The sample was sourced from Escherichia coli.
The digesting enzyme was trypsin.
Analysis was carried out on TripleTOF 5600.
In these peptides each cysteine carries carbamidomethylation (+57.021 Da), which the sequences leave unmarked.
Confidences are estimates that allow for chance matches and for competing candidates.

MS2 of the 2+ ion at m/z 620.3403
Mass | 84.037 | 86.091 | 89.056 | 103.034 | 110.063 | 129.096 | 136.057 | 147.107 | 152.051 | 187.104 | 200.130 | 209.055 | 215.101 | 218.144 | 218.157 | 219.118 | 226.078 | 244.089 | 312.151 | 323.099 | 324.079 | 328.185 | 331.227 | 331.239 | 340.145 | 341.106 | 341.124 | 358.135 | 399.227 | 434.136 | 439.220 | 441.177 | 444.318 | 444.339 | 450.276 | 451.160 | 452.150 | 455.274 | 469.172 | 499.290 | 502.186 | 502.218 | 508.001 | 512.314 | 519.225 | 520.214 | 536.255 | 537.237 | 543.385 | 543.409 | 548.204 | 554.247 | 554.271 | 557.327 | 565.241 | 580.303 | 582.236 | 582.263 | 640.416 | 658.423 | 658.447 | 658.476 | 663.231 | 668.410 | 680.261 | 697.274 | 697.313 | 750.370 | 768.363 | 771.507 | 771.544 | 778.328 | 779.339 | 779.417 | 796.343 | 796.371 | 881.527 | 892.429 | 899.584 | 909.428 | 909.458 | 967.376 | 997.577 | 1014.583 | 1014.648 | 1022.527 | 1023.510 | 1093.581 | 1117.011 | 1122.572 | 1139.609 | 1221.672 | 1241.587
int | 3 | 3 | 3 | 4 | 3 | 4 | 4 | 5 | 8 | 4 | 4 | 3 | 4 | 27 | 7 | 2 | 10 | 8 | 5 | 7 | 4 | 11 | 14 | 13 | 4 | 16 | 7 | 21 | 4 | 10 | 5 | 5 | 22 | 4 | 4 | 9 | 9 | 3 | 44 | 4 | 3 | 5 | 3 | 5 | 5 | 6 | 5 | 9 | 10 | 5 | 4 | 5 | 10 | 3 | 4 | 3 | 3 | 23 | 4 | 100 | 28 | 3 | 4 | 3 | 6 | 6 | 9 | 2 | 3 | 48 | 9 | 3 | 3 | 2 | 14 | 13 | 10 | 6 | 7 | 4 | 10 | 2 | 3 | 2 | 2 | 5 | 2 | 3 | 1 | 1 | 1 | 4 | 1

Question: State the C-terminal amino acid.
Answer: Residue: lysine (K).

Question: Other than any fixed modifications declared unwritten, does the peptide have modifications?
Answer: Yes, the peptide carries cyclisation to pyroglutamate on the N-terminus.

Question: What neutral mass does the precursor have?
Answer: Applying (m/z − 1.00728) × 2 yields 1238.666 Da.

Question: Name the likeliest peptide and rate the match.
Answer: {"[-17.0265]-QNDQIDVLLAK": "99%"}

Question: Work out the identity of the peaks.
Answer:
ion	m/z
y6	658.423
y7	771.507
b4	469.172
b5	582.263
y4	444.318
int NDQ	358.135
b3	341.106
b7	796.343
y3	331.239
int IDV	328.185
y5	543.385
b2	226.078
b4-18	451.160
b3-18	323.099
b6-17	680.261
b6	697.274
b9	1022.527
b3-17	324.079
b8	909.428
y8(2+)	450.276
int DV	215.101
y9-17(2+)	499.290
b2-17	209.055
b7-18	778.328
y9	1014.583